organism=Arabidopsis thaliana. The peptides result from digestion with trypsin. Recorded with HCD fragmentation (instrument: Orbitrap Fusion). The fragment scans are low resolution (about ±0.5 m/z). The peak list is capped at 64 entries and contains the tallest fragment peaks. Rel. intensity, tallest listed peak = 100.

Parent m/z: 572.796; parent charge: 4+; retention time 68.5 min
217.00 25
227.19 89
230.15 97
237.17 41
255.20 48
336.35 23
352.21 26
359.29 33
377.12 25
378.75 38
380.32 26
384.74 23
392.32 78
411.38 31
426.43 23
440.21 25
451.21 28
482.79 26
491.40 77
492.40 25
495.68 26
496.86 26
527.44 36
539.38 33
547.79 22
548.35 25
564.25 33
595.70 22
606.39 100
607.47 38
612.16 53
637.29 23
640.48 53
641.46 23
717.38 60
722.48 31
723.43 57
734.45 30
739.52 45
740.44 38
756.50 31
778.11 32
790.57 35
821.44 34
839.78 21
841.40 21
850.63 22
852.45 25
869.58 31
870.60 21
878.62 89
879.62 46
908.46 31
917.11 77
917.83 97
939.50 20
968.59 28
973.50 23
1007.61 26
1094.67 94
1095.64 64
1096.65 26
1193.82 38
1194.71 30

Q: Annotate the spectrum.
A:
y5	606.39
y10	1094.67
y8	878.62
b2	227.19
y3	392.32
y4	491.40
y16²⁺	917.11
y2	255.20
y8 M+1	879.62
y2-H2O	237.17
y5 M+1	607.47
y11	1193.82
y7	821.44
b14²⁺	778.11
y13²⁺	722.48
y6	734.45
y9	1007.61
y4 M+1	492.40
y10²⁺	547.79

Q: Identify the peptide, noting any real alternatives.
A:
- LLTQFLEHLVSEGSQDVHVH [99%]

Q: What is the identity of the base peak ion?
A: m/z 606.39: y5, the last 5 residues (DVHVH), charge 1+.

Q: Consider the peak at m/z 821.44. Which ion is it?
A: m/z 821.44 = y7; the last 7 residues (SQDVHVH), charge 1+.

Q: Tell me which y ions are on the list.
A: y2, y3, y4, y5, y6, y7, y8, y9, y10, y11, y13 and y16.